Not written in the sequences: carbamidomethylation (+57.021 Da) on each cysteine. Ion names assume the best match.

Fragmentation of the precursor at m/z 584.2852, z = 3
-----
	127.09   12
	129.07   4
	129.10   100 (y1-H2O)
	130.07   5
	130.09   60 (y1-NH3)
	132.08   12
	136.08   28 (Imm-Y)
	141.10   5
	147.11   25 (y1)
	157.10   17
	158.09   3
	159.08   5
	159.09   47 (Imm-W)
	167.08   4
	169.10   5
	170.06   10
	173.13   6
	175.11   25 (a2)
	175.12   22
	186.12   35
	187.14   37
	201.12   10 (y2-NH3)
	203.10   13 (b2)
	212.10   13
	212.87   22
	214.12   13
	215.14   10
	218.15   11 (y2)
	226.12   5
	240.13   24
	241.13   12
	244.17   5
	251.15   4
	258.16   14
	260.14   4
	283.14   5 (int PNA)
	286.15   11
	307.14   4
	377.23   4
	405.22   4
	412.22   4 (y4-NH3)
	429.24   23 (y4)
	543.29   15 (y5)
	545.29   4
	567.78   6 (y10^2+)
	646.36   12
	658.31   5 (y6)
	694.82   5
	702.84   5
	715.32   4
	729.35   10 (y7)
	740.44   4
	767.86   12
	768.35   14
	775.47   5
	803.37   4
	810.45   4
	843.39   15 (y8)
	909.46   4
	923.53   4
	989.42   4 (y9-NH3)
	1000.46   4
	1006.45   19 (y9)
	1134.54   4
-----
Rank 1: TTWVEKYNADNPNAK (confidence 99%)
Formula: C77H115N21O26 | Calculated monoisotopic mass: 1749.8322 Da | Mass error: +0.9 ppm | Cleavages seen: 10 of 14 | Protein match: B30.2/SPRY domain-containing protein (DPMN_094977, A0A9D4R3C2) | Neutral mass: 1749.834 Da | Residues the ladder does not order: W3-E5, P12-N13

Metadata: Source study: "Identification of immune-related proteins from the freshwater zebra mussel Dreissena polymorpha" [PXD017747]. Species: Dreissena polymorpha. Digestion protease: trypsin. Mass spectrometer used: Q Exactive HF.